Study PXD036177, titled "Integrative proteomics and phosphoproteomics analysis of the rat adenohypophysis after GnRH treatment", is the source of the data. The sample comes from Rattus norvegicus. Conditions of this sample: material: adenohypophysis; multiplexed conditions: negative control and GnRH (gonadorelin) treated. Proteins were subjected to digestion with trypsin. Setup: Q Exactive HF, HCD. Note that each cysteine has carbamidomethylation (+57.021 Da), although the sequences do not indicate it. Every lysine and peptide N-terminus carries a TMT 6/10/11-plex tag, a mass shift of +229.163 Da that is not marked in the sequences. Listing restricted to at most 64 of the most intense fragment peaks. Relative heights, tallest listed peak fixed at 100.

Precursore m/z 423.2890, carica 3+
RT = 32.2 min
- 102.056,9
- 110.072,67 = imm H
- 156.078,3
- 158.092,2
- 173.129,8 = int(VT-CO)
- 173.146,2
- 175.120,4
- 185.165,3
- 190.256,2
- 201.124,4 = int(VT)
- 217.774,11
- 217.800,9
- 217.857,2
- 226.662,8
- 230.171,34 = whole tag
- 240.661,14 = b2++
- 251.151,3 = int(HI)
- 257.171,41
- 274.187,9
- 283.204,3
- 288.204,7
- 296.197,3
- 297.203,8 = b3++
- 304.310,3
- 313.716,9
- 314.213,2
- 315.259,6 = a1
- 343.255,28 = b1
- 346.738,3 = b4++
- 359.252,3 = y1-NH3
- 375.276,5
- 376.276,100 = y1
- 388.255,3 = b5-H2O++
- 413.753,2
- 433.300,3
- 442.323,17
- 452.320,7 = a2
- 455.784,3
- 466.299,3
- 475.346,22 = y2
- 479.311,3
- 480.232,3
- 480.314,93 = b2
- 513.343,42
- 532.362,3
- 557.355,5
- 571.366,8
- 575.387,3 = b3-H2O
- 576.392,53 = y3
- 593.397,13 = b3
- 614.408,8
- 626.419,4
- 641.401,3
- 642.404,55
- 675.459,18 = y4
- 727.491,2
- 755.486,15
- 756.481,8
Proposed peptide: IHIVTVK (95%)
Modified residues: only the fixed ones
Mass error: +1.8 ppm
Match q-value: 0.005
Organism: Rattus norvegicus
Measured neutral mass: 1266.845 Da